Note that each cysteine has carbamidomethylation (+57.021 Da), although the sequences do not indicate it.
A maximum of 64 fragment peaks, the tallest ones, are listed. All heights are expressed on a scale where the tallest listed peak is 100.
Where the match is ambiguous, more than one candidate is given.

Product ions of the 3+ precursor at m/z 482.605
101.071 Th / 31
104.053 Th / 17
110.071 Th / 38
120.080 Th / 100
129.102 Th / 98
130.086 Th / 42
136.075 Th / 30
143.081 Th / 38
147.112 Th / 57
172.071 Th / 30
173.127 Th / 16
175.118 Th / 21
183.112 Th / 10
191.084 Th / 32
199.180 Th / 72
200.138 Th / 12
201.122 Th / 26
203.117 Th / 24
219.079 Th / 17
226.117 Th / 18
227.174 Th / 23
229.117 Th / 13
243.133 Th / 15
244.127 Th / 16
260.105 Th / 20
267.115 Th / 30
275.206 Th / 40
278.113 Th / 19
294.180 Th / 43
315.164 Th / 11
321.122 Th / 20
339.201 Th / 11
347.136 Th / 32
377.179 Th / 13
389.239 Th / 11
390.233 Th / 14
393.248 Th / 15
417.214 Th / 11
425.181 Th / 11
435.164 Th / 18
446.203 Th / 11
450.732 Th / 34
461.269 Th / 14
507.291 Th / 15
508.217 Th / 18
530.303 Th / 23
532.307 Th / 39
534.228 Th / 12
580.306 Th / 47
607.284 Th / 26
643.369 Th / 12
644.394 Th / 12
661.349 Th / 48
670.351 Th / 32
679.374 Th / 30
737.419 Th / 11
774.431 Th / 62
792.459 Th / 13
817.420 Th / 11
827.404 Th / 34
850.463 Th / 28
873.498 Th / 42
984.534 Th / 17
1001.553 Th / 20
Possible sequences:
- ILSMQVLEAADKK (99%)
Modified residues: none
Chemical formula: C63H112N16O20S
Matched intensity: 40%
Bonds covered: 10 of 12
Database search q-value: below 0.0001
From protein: Lon protease homolog, mitochondrial (MEDL_3219, A0A8S3PXH2)
Protein positions: 237-249
Species: Mytilus edulis
Measured neutral mass: 1444.793 Da
Residues whose order the peaks leave open: S3-M4
Interpreted peaks: y1+ at 147.11, y2+ at 275.21, y3+ at 390.23, y4+ at 461.27, y5+ at 532.31, y6+ at 661.35, y7+ at 774.43, y8+ at 873.50, y9+ at 1001.55, b2+ at 227.17, y1-H2O+ at 129.10, y1-NH3+ at 130.09, y9-NH3+ at 984.53, a2+ at 199.18, internal-ADK at 315.16, internal-SMQ at 347.14, internal-SMQV at 446.20, immonium Q at 101.07, immonium M at 104.05

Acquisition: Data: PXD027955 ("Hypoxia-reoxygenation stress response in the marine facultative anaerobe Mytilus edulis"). Sample origin: Mytilus edulis. Sample details: material: digestive gland mitochondria; extract: phosphoprotein enrichment; treatment: normoxic control. Digestion protease: trypsin. The experiment used Q Exactive as its mass spectrometer.